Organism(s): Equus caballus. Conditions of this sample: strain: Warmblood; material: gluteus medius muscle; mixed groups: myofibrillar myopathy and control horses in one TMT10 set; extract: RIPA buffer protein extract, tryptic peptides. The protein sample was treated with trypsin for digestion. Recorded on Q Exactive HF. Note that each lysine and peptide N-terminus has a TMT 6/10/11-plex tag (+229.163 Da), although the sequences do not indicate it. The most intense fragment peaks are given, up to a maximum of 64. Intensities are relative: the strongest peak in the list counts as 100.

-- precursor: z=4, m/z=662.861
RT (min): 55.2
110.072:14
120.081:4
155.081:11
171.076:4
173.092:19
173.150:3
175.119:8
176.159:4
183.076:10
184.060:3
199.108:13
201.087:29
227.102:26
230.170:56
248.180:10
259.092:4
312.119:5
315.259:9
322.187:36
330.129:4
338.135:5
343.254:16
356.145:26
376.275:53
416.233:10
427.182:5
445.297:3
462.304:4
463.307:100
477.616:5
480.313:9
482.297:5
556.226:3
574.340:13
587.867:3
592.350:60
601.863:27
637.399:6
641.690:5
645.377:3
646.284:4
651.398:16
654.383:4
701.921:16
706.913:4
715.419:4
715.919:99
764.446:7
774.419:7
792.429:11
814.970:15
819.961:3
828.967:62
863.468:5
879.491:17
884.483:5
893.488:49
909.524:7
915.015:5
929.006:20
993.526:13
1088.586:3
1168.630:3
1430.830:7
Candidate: IHINRPLEVEPEEAEAESK (0.99)
Modified residues: only the fixed ones | Molecular formula: C110[13C]8H192N28[15N]2O38 | Matched intensity: 81% | Cleavages seen: 13 of 18 | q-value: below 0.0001 | Source protein: Lon protease homolog, mitochondrial (LONP1, F7CA98) | Precursor neutral mass: 2647.415 Da | Stretches of unproven order: I3-E8
Peak identities:
- 110.072: imm(H)
- 173.092: int. EA-CO
- 183.076: int. EA-H2O
- 199.108: int. EP-CO
- 201.087: int. EA
- 227.102: int. EP
- 230.170: whole tag
- 259.092: int. EE
- 312.119: int. EEA-H2O
- 315.259: a1
- 330.129: int. EEA
- 338.135: int. EPE-H2O
- 343.254: b1
- 356.145: int. EPE
- 376.275: y1
- 427.182: int. PEEA
- 445.297: y2-H2O
- 462.304: b2-H2O
- 463.307: y2
- 477.616: b10(3+)
- 480.313: b2
- 556.226: int. PEEAE
- 574.340: y3-H2O
- 592.350: y3
- 601.863: b8(2+)
- 645.377: y4-H2O
- 651.398: b9(2+)
- 706.913: b10-H2O(2+)
- 715.919: b10(2+)
- 764.446: b11(2+)
- 774.419: y5-H2O
- 792.429: y5
- 819.961: b12-H2O(2+)
- 828.967: b12(2+)
- 863.468: y6
- 884.483: b13-H2O(2+)
- 893.488: b13(2+)
- 929.006: b14(2+)
- 993.526: b15(2+)
- 1430.830: b10